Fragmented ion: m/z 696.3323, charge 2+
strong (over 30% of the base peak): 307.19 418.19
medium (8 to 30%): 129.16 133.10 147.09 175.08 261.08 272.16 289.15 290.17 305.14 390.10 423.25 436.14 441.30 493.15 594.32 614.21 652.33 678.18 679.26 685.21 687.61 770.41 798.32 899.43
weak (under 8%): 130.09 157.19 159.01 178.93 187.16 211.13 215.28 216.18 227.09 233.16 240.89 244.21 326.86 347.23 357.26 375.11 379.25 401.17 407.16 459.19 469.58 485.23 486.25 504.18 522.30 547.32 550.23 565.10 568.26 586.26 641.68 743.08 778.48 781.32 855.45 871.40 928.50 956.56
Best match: RAEQEALTGEC[Carbamidomethyl]K
Posterior probability: 99%
Chemical formula: C55H94N18O22S | Explained intensity: 60% | Bond coverage: 9 of 11 | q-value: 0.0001 | Observed mass: 1390.650 Da | Stretches of unproven order: R1-E3
Assigned peaks: 147.09: y1, 307.19: y2, 436.14: y3, 493.15: y4, 594.32: y5, 778.48: y7, 357.26: b3, 485.23: b4, 614.21: b5, 685.21: b6, 798.32: b7, 899.43: b8, 956.56: b9, 289.15: y2-H2O, 290.17: y2-NH3, 418.19: y3-H2O, 211.13: b2-NH3, 781.32: b7-NH3, 586.26: a5, 770.41: a7, 871.40: a8, 928.50: a9, 129.16: a1 or y1-H2O, 687.61: parent-H2O²⁺

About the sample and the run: Peptides were generated by digestion with trypsin. The instrument was Orbitrap Fusion Lumos. Expect fragment mass errors of up to 0.5 m/z.